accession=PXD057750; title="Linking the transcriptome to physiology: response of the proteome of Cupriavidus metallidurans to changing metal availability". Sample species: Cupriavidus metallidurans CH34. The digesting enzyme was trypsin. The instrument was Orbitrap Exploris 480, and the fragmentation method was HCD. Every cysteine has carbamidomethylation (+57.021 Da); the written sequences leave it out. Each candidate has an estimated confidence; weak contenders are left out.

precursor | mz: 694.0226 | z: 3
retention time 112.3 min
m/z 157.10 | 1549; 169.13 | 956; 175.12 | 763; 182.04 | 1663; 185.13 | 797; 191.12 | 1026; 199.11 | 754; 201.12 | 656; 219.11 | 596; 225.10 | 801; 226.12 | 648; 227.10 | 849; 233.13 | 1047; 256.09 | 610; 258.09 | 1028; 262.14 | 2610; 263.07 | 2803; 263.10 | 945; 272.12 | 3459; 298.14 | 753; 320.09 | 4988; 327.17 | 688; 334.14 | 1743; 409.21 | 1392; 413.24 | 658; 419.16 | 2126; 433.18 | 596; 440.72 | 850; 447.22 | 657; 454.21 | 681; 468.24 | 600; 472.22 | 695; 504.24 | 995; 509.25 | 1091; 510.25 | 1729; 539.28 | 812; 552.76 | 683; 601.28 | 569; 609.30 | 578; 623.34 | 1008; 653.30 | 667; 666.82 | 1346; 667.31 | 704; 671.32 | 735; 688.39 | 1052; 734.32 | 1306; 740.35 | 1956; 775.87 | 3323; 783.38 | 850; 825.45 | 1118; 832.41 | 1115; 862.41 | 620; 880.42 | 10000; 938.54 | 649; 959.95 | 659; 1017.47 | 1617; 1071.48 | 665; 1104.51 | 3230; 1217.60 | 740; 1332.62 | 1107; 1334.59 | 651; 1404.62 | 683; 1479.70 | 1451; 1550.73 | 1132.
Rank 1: VPEAETESAEVLHAVLTER [toss-up]
Measured neutral mass: 2079.046 Da
Fragment annotation: 825.45 (y7), 688.39 (y6), 169.13 (a2), 175.12 (y1), 938.54 (y8)
Probable co-eluting peptide: VGDM[Oxidation]IAFDISHPCLTFDK (3+), giving 157.10 (b2), 262.14 (y2), 272.12 (b3), 409.21 (y3), 419.16 (b4), 510.25 (y4), 623.34 (y5), 880.42 (y7), 1017.47 (y8), 1104.51 (y9), 1332.62 (y11)